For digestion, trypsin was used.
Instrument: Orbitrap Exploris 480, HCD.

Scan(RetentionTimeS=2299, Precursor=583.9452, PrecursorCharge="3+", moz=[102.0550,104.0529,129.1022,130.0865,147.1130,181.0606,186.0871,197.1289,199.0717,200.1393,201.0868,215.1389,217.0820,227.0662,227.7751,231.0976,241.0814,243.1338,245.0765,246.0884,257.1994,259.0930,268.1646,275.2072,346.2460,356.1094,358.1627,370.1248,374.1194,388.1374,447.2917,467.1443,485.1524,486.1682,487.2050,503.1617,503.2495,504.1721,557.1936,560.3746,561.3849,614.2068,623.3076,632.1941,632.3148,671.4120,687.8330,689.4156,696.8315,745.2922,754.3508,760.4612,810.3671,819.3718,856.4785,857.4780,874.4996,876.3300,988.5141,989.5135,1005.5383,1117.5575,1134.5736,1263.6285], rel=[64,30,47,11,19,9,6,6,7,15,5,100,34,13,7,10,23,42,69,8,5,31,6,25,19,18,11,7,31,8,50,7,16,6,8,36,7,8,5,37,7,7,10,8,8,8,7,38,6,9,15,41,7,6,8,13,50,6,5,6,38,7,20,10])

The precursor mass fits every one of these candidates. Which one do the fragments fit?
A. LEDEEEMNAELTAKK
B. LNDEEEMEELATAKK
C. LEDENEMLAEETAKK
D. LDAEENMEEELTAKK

A = LEDEEEMNAELTAKK.

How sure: secure, 99%
Interpreted peaks: a2 = 215.1389 | ED internal = 245.0765 | immonium E = 102.0550 | y4 = 447.2917 | y8 = 874.4996 | y1-H2O = 129.1022 | b2 = 243.1338 | y7 = 760.4612 | y6 = 689.4156 | y9 = 1005.5383 | y5 = 560.3746 | EDEE internal = 503.1617 | ED-CO internal = 217.0820 | EE internal = 259.0930 | EDE internal = 374.1194 | immonium M = 104.0529 | y2 = 275.2072 | EE-H2O internal = 241.0814 | y10 = 1134.5736 | y3 = 346.2460 | y1 = 147.1130 | EDE-H2O internal = 356.1094 | y13^2+ = 754.3508 | AK internal = 200.1393 | ED-H2O internal = 227.0662 | y8-NH3 = 857.4780 | y1-NH3 = 130.0865 | b3 = 358.1627 | y11 = 1263.6285 | EE-CO internal = 231.0976 | y11-H2O^2+ = 623.3076 | b6 = 745.2922 | y11^2+ = 632.3148 | MN internal = 246.0884 | EEE internal = 388.1374 | b4 = 487.2050 | y8-H2O = 856.4785 | y6-H2O = 671.4120 | EEMN internal = 504.1721 | y10-NH3 = 1117.5575 | y12-H2O^2+ = 687.8330 | EEE-H2O internal = 370.1248 | y14-NH3^2+ = 810.3671 | y9-NH3 M+1 = 989.5135 | y12^2+ = 696.8315 | b7 = 876.3300 | NA internal = 186.0871 | AE internal = 201.0868 | y9-NH3 = 988.5141 | y2-H2O = 257.1994